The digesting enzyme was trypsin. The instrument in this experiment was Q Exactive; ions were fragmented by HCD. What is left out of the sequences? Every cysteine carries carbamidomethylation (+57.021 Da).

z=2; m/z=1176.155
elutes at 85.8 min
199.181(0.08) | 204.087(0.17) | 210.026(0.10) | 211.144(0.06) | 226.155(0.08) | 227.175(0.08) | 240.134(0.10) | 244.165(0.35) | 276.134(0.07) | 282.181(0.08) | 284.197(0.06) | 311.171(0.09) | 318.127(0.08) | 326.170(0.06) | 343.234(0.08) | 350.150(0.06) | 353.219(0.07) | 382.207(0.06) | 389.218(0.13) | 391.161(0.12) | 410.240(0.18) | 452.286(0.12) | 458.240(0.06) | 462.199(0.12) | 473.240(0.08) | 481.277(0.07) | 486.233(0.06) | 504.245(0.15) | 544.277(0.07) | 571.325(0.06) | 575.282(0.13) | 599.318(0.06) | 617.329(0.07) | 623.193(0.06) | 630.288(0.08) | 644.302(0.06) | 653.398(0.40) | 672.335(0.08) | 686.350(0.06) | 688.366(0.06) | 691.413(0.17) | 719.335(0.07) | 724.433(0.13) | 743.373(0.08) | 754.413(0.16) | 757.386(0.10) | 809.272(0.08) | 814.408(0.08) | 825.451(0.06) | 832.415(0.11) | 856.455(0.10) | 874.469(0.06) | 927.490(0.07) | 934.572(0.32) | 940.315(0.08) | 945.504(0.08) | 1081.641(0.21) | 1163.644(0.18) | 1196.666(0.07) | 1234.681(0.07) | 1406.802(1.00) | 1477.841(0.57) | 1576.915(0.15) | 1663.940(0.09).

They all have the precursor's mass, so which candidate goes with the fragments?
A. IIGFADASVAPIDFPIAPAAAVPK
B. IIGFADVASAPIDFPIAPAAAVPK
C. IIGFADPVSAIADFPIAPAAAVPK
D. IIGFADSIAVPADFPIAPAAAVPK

A
b and y ions matched: 17 for A, 14 for B, 10 for C and 10 for D.

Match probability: 99%
Annotated peaks:
ion	m/z
a2	199.181
internal PI	211.144
y2-H2O	226.155
b2	227.175
internal APA	240.134
y2	244.165
internal GFA	276.134
internal API	282.181
b3	284.197
internal APAA	311.171
internal PID	326.170
y3	343.234
internal IAPA	353.219
internal IGFA	389.218
internal GFAD	391.161
internal PAAAV	410.240
internal PIDF	473.240
b6-H2O	599.318
b6	617.329
y7	653.398
b7	688.366
y8	724.433
b8-H2O	757.386
b9-H2O	856.455
b9	874.469
b10-H2O	927.490
y10	934.572
b10	945.504
y11	1081.641
y12	1196.666
y14	1406.802
y15	1477.841
y16	1576.915
y17	1663.940